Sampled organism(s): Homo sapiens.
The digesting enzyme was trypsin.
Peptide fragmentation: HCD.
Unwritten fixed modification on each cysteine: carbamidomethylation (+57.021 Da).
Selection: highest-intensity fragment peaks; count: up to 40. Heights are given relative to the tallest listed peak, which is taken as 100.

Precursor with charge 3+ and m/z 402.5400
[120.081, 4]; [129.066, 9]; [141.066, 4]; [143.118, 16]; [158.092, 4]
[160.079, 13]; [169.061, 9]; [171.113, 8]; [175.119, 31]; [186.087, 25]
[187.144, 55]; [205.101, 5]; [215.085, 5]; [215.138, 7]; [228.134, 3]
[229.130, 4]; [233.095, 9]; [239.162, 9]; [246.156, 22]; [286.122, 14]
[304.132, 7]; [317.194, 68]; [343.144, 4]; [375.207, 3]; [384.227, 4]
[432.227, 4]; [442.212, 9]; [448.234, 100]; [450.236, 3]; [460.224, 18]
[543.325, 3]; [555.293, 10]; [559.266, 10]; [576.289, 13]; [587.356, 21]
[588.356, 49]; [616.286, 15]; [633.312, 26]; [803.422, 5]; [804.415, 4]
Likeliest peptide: MTAVGLGQMAAR
Match probability: 90%
Chemical formula: C49H88N16O15S2
Calculated monoisotopic mass: 1204.6056 Da
Error: -6.2 ppm
Backbone bonds with an ion: 10 of 11
Protein match: Solute carrier family 22 member 12 (SLC22A12, Q96S37)
Organism: Homo sapiens
Residues the ladder does not order: M1-T2
Peak identities: 175.119: y1, 246.156: y2, 317.194: y3, 448.234: y4, 576.289: y5, 633.312: y6, 803.422: y8, 233.095: b2, 304.132: b3, 460.224: b5, 158.092: y1-NH3, 229.130: y2-NH3, 559.266: y5-NH3, 616.286: y6-NH3, 215.085: b2-H2O, 286.122: b3-H2O, 442.212: b5-H2O, 555.293: b6-H2O, 205.101: a2, 432.227: a5, 143.118: int AV-CO, 171.113: int AV, 186.087: int GQ, 228.134: int AVG